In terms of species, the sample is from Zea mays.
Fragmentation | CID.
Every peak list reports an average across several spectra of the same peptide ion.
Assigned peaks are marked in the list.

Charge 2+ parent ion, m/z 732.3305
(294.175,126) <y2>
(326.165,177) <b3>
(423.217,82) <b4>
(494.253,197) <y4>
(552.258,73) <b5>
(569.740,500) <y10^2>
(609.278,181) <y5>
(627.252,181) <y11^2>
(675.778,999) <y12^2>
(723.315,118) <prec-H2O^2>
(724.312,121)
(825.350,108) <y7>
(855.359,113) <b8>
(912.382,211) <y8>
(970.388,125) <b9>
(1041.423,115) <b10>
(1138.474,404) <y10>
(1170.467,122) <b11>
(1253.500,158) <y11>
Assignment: IPDPESTDN(deam)AEFK
Match probability: 99%
Other candidates: none in contention
Mods: deamidation on N9
Molecular formula: C63H94N14O26
Bond coverage: 10 of 12
Order not shown by the fragments: T7-D8, F12-K13